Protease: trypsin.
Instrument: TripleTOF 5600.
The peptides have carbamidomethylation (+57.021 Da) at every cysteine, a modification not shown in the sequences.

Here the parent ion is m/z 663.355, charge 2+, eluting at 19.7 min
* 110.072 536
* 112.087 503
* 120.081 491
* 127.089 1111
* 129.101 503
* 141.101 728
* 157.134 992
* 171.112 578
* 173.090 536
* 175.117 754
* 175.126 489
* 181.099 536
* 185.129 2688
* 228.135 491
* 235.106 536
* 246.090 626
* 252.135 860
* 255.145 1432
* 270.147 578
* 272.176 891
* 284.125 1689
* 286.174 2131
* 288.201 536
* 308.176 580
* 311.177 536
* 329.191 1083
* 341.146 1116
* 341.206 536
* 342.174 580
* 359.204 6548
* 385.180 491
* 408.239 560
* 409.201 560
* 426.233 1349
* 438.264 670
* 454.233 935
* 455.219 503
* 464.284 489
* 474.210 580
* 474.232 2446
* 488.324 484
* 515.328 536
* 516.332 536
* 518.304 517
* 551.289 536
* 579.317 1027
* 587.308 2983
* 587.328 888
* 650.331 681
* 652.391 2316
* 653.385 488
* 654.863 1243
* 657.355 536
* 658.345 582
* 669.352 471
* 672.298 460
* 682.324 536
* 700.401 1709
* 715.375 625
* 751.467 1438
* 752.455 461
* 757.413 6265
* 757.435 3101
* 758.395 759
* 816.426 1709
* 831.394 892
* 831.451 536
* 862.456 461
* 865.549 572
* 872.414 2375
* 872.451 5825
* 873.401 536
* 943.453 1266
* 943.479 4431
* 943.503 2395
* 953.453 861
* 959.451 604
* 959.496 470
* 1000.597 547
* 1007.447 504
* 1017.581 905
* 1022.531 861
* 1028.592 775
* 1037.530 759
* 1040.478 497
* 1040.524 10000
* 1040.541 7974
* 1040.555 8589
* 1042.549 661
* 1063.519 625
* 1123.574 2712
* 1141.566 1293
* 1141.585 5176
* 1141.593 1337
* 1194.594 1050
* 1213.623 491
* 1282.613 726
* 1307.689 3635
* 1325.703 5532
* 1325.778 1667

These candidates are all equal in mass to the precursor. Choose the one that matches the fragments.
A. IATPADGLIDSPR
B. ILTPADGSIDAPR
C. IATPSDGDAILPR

Option A, IATPADGLIDSPR.

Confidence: very high, 99%
Labelled peaks:
ion	m/z
y10	1040.541
y3	359.204
y7	757.413
y8	872.451
precursor	1325.703
y11	1141.585
y9	943.479
y5	587.308
y11-H2O	1123.574
b2	185.129
y4	474.232
b3	286.174
y6	700.401
int(PAD)	284.125
y2-NH3	255.145
int(PADG)	341.146
y12-H2O	1194.594
a2	157.134
int(PADGL)	454.233
y2	272.176
y10-H2O	1022.531
int(ATP-H2O)	252.135
y1	175.117
y3-NH3	342.174
int(ATP)	270.147
b6-H2O	551.289
R-NH3 immonium	112.087